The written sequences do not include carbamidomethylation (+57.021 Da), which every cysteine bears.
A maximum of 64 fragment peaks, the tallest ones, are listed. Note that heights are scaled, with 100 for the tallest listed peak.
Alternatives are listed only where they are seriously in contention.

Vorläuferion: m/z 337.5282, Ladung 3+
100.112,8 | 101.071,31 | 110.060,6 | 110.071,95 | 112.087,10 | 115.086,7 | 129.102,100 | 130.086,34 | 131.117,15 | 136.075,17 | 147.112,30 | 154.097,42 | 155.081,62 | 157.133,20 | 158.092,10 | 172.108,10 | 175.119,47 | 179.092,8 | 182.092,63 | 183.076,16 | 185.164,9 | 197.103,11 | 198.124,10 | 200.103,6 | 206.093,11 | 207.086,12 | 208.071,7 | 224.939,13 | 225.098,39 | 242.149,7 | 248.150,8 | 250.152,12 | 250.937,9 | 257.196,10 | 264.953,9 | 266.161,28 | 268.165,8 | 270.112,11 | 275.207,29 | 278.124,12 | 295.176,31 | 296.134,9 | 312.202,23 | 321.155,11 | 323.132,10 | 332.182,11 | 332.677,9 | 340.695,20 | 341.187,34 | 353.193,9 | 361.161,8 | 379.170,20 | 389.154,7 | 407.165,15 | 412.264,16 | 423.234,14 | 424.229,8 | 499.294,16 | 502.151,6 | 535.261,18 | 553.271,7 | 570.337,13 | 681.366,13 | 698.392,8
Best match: QAIQASHKK - high, 99%
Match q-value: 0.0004
Source protein: Complement component C6 (C6, P13671)
Taxon: Homo sapiens
Precursor neutral mass: 1009.563 Da
Residues whose order the peaks leave open: Q1-A2
Peak identities:
- 101.07: a1
- 110.07: Imm-H
- 129.10: y1-H2O
- 130.09: y1-NH3
- 147.11: y1
- 172.11: a2
- 182.09: b2-H2O
- 183.08: b2-NH3
- 197.10: SH-CO internal
- 198.12: y3-NH3++
- 200.10: b2
- 207.09: SH-H2O internal
- 225.10: SH internal
- 242.15: IQ internal
- 250.15: y4++
- 257.20: y2-H2O
- 266.16: HK internal
- 275.21: y2
- 278.12: ASH-H2O internal
- 295.18: b3-H2O
- 296.13: ASH internal
- 340.70: y6-H2O++
- 341.19: y6-NH3++
- 353.19: SHK internal
- 412.26: y3
- 423.23: b4-H2O
- 424.23: ASHK internal
- 499.29: y4
- 570.34: y5
- 681.37: y6-NH3
- 698.39: y6

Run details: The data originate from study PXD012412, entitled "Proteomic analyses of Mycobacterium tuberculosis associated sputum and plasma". Organisms in this study: Mycobacterium tuberculosis and Homo sapiens. Experimental condition: material: blood plasma; extract: FASP tryptic digest. The proteins underwent trypsin digestion. For these measurements the instrument was Q Exactive and fragmentation was done by HCD.